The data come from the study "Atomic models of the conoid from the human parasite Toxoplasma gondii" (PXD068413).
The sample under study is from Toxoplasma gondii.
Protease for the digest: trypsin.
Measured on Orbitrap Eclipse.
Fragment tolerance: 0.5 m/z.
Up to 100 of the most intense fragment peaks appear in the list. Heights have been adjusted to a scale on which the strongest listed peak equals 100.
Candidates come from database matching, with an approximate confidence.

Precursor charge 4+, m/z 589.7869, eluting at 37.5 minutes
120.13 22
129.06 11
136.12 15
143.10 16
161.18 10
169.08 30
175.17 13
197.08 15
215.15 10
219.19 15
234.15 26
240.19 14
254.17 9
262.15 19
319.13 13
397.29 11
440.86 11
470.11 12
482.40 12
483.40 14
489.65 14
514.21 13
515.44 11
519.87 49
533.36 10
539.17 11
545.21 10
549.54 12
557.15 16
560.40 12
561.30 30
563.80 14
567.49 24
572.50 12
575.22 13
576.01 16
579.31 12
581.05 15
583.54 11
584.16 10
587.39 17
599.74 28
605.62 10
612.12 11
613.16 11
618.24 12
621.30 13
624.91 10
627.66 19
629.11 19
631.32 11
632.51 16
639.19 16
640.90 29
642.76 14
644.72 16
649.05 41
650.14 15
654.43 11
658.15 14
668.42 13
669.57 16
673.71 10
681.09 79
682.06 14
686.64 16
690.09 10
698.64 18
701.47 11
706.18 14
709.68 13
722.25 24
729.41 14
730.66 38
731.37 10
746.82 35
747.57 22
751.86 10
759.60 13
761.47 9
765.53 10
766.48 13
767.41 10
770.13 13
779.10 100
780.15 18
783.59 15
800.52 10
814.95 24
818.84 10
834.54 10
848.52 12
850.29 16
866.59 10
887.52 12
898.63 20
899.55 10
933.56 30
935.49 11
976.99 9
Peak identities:
ion	m/z
y5+	639.19
y12++	681.09
y13++	730.66
y14++	779.10
y14+++	519.87
y17++	898.63
b2+	262.15
b3+	319.13
b5+	561.30
b8+	800.52
a2+	234.15
Imm-F	120.13
Top candidate: NFGLEPAAPVGLDGHNQHM[Oxidation]HAK (high)
PTMs: oxidation on M19
Molecular formula: C102H154N32O31S
Calculated mass: 2355.1178 Da
Error: +0.3 ppm
Backbone bonds with an ion: 7 of 21
Taxon: Toxoplasma gondii
Residues whose order the peaks leave open: N1-F2, L4-E5, P6-A8, G11-Q17, H18-K22